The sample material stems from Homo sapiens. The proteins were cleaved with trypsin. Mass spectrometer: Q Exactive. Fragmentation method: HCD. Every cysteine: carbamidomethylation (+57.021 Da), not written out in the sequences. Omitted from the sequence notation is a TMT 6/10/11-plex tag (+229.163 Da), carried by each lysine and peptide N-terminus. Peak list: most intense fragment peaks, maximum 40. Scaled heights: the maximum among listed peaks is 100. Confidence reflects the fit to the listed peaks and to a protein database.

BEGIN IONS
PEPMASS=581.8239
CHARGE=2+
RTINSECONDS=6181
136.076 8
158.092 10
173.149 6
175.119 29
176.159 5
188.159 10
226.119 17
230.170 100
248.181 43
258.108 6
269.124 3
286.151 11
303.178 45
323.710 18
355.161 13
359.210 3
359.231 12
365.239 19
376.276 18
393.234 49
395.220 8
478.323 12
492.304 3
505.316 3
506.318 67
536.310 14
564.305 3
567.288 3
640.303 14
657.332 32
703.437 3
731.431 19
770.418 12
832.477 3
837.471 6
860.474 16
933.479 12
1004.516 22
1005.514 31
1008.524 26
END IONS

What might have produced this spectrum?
{"YLPQEQR": "near certain"}

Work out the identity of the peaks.
136.08: imm Y
158.09: y1-NH3
175.12: y1
226.12: int(PQ)
230.17: tag ion
258.11: int(QE)
286.15: y2-NH3
303.18: y2
355.16: int(PQE)
365.24: a1
393.23: b1
478.32: a2
506.32: b2
640.30: y5-NH3
657.33: y5
703.44: a4
731.43: b4
770.42: y6
832.48: a5
860.47: b5

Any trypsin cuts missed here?
No missed cleavages.

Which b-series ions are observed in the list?
b1, b2, b4 and b5.

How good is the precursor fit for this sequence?
m/z calculated: 581.8245. Resulting error: -1.1 ppm.